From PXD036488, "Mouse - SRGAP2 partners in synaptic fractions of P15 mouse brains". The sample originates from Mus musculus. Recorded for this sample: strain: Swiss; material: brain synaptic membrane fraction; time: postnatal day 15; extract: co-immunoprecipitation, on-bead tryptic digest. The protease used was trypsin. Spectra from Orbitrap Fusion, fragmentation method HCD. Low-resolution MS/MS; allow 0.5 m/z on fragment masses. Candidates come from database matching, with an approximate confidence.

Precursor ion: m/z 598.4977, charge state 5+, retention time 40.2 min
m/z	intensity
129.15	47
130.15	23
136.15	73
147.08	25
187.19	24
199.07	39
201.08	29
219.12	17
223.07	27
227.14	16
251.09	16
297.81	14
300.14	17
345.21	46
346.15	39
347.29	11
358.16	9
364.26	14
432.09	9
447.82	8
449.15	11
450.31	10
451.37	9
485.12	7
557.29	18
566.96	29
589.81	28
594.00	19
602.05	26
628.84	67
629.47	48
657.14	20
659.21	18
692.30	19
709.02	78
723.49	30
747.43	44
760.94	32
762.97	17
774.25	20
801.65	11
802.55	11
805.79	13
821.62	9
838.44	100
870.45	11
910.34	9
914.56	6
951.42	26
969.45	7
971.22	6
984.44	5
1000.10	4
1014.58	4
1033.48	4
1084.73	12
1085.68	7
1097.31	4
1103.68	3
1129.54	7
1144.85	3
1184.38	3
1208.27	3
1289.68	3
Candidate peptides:
#1 YSLIPEEEEEKEEAKAEGLEKPDPTK 99%
Mods: none
Chemical formula: C130H206N30O50
Calculated mass: 2987.4499 Da
Mass error: +0.7 ppm
Explained intensity: 26%
Bonds covered: 12 of 25
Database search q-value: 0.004
Taxon: Mus musculus
Ion assignments:
* 129.15 = y1-H2O
* 136.15 = immonium Y
* 147.08 = y1
* 223.07 = a2
* 251.09 = b2
* 345.21 = y3
* 364.26 = b3
* 557.29 = y5
* 657.14 = y12++
* 692.30 = y13++
* 762.97 = y20+++ or b20-H2O+++
* 821.62 = y15++
* 914.56 = b24+++
* 984.44 = y9
* 1014.58 = y18++
* 1184.38 = y11